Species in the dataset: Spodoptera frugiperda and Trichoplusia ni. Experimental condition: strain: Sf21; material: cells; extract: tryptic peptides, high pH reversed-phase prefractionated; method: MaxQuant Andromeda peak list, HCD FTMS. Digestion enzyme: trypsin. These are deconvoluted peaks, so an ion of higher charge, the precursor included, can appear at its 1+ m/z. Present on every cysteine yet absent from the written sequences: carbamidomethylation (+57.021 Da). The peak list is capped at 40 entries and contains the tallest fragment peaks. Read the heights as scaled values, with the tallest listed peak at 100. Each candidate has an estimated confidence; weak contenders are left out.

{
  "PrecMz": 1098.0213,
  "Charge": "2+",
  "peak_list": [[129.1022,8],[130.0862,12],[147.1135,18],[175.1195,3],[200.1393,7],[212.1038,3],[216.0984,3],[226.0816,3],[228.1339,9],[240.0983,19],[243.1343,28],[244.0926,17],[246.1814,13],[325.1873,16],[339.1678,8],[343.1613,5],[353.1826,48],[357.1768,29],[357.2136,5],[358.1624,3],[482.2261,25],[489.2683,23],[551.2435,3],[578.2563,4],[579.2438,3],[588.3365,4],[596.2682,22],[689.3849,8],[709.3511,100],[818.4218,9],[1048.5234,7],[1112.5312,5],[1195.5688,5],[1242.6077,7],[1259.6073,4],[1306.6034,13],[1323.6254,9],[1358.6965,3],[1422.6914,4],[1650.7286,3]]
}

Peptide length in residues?
A total of 18 residues.

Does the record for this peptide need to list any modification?
Yes. Modification list: cyclisation to pyroglutamate on the N-terminus, oxidation on M9 and oxidation on M11.

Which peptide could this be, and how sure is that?
(pyro)-QQLENLVQM(ox)FM(ox)ETVNEVK, confident, 99%

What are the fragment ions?
y1 147.1135
y2 246.1814
y4 489.2683
y5 588.3365
y6 689.3849
y7 818.4218
y9 1112.5312
b2 240.0983
b3 353.1826
b4 482.2261
b5 596.2682
b6 709.3511
y1-H2O 129.1022
y1-NH3 130.0862
y3-H2O 357.2136
y10-CH4SO 1195.5688
y11-CH4SO 1323.6254
y12-CH4SO 1422.6914
b5-H2O 578.2563
b5-NH3 579.2438
a2 212.1038
a3 325.1873
internal NL-CO 200.1393
internal EN-CO 216.0984
internal EN-H2O 226.0816
internal NL 228.1339
internal LE 243.1343
internal EN 244.0926
internal LEN-H2O 339.1678
internal VNE 343.1613
internal LEN 357.1768

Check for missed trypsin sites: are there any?
Zero missed sites.

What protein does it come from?
Kinesin-like protein Klp61F (LOC118278067, A0A9R0DH34, Spodoptera frugiperda), residues 584 to 601.

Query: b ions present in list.
b2, b3, b4, b5 and b6.